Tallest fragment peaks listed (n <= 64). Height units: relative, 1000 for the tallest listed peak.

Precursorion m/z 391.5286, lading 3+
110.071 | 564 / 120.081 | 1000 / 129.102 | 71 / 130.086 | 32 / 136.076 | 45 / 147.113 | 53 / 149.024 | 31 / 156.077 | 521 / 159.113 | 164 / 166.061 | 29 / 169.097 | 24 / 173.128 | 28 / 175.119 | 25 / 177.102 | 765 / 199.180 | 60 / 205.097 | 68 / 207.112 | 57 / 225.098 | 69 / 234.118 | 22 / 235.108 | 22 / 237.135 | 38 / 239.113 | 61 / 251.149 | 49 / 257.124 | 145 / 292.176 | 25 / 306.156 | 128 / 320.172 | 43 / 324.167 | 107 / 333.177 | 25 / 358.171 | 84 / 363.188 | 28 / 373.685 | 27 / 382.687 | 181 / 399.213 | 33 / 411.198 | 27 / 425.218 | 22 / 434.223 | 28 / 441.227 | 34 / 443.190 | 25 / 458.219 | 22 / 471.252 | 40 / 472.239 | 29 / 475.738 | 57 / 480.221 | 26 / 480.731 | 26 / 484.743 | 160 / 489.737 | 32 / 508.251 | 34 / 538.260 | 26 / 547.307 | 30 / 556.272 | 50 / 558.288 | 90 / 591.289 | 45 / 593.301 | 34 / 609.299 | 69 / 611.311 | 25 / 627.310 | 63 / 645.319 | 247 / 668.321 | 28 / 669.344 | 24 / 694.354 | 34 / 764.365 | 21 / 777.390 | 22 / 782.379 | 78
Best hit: GFSVHSSLTTH (confidence 0.99)
Modified residues: none
Monoisotopic mass: 1171.5622 Da
Precursor mass error: +1.5 ppm
Bonds covered: 9 of 10
Measured neutral mass: 1171.564 Da
Residues the ladder does not order: G1-F2
Identified fragments: imm(H) at 110.071, imm(F) at 120.081, y1 at 156.077, a2 at 177.102, b2 at 205.097, int. FS-CO at 207.112, int. HS at 225.098, int. FS at 235.108, int. VH at 237.135, y2-H2O at 239.113, y2 at 257.124, int. SVH-H2O at 306.156, int. SVH at 324.167, y3 at 358.171, y7-H2O++ at 382.687, int. SVHS at 411.198, int. HSSL at 425.218, y8++ at 441.227, y4 at 471.252, y9-H2O++ at 475.738, y9++ at 484.743, y5 at 558.288, y6-H2O at 627.310, y6 at 645.319, y7-H2O at 764.365, y7 at 782.379

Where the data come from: Synthetic tryptic peptides representing human proteins were made in pools of about 1,000 peptides and measured by LC-MS/MS. Runs differ by peptide pool and by fragmentation method (HCD, CID, ETD, EThCD), to build a spectral library for deep-learning spectrum prediction. MS2 spectra: HCD, acquired on Orbitrap Fusion ETD. No biological sample was used; the peptides were synthesised.